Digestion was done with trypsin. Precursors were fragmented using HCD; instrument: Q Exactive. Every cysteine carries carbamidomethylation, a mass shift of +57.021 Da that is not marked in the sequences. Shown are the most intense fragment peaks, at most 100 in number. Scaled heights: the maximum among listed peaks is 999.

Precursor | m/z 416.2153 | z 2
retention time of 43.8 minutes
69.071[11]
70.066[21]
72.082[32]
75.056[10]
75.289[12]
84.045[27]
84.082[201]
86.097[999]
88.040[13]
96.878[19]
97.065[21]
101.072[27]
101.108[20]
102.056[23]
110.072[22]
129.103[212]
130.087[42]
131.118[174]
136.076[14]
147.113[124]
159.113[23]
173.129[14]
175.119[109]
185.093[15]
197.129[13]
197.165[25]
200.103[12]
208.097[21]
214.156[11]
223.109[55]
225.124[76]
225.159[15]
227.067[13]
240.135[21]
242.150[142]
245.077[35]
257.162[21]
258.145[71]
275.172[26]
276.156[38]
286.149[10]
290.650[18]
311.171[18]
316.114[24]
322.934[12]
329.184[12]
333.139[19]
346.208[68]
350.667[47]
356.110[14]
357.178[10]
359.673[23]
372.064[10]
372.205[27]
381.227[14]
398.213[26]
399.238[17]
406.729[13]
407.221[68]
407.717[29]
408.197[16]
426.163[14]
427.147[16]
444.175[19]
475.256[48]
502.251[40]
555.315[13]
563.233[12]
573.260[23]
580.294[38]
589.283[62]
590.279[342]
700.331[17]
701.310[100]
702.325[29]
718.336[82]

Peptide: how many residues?
7 residues.

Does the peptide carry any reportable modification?
No, none to report.

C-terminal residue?
It is lysine (K).

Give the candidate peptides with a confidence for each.
1. LQDEAQK 0.99

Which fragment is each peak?
  84.045 Imm-E-H2O
  84.082 Imm-K-NH3
  86.097 Imm-L/I
  88.040 Imm-D
  101.072 Imm-Q
  101.108 Imm-K
  102.056 Imm-E
  129.103 y1-H2O
  130.087 y1-NH3
  147.113 y1
  200.103 int. AQ
  214.156 a2
  225.124 b2-NH3
  227.067 int. DE-H2O
  242.150 b2
  245.077 int. DE
  257.162 y2-H2O
  258.145 y2-NH3
  275.172 y2
  316.114 int. DEA
  329.184 a3
  346.208 y3
  350.667 y6-H2O^2
  357.178 b3
  359.673 y6^2
  444.175 int. QDEA
  475.256 y4
  590.279 y5
  700.331 y6-H2O
  701.310 y6-NH3
  718.336 y6